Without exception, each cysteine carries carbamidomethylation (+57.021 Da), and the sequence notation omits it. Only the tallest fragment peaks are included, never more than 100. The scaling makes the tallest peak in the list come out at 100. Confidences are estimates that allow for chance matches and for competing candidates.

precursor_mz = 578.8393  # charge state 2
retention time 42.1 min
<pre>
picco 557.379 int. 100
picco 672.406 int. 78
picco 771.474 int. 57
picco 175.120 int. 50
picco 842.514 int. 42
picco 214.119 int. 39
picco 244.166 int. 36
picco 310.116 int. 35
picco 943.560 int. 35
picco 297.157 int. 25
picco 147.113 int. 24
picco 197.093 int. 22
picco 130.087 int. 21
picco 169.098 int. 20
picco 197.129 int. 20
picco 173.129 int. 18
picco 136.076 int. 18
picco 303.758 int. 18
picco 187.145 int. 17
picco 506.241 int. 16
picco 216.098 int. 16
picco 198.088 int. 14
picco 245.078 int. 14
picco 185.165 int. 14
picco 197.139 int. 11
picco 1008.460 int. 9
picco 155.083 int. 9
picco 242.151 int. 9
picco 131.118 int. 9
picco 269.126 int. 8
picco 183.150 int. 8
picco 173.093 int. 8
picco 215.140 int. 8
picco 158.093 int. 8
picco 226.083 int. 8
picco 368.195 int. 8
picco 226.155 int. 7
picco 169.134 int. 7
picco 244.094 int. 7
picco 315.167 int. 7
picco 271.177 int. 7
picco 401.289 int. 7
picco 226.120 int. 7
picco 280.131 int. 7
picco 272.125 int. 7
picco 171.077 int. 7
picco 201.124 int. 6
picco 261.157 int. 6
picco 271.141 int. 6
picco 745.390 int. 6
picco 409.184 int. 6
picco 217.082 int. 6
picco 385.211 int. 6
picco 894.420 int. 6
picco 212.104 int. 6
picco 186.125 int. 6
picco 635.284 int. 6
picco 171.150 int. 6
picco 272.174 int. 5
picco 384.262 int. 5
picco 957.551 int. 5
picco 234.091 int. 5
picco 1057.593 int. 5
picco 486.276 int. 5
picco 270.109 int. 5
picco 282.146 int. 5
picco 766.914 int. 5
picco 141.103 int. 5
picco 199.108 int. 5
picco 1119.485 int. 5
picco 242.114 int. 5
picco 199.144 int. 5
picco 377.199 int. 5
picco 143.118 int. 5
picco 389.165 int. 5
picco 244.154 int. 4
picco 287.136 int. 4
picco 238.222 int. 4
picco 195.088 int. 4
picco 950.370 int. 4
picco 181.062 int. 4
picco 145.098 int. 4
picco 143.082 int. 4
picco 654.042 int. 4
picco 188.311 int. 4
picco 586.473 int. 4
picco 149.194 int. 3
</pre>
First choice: VNTAVDGVIIR
Conf.: confident
Could also be: nothing close
Chemical formula: C50H89N15O16
Bond coverage: 7 of 10
From protein: Inter-alpha-trypsin inhibitor heavy chain H1 (ITIH1, A0A9L0S1S1)
Observed mass: 1155.664 Da
Fragment assignments:
145.098 int(TA-CO)
155.083 int(TA-H2O)
158.093 y1-NH3
173.093 int(TA)
175.120 y1
186.125 a2
197.093 b2-NH3
198.088 int(NT-H2O)
214.119 b2
216.098 int(NT)
269.126 int(NTA-H2O)
271.177 y2-NH3
272.125 int(VDG)
287.136 int(NTA)
297.157 b3-H2O
315.167 b3
368.195 b4-H2O
384.262 y3-NH3
385.211 int(DGVI)
401.289 y3
557.379 y5
672.406 y6
771.474 y7
842.514 y8
943.560 y9

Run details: The sample material stems from Equus caballus. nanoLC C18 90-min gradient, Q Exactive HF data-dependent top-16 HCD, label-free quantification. Experimental condition: material: dental pulp of cheek tooth; extract: guanidine hydrochloride extract. The protease used was trypsin. Acquisition instrument: Q Exactive HF.